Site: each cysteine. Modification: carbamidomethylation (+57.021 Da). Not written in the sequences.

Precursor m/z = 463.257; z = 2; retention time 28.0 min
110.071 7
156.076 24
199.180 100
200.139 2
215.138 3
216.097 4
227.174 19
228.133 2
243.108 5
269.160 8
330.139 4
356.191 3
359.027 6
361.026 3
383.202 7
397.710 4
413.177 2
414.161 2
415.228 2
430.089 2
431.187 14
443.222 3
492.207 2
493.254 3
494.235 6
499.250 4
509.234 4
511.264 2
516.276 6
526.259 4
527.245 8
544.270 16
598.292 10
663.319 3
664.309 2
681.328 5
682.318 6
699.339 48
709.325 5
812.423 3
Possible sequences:
- IITSQNIH - near certain
Formula: C40H68N12O13 | Theoretical neutral mass: 924.5029 Da | Taxon: Homo sapiens
Annotated peaks:
110.071 7 immonium H
156.076 24 y1
199.180 100 a2
200.139 2 NI-CO internal
215.138 3 IT internal
216.097 4 SQ internal
227.174 19 b2
228.133 2 NI internal
243.108 5 QN internal
269.160 8 y2
330.139 4 SQN internal
356.191 3 QNI internal
359.027 6 none
361.026 3 none
383.202 7 y3
397.710 4 y7-H2O++
413.177 2 none
414.161 2 none
415.228 2 none
430.089 2 none
431.187 14 TSQN internal
443.222 3 SQNI internal
492.207 2 none
493.254 3 none
494.235 6 y4-NH3
499.250 4 none
509.234 4 none
511.264 2 y4
516.276 6 none
526.259 4 none
527.245 8 none
544.270 16 none
598.292 10 y5
663.319 3 none
664.309 2 none
681.328 5 y6-H2O
682.318 6 y6-NH3
699.339 48 y6
709.325 5 none
812.423 3 y7

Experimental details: Organism: Homo sapiens. Fragmented using HCD.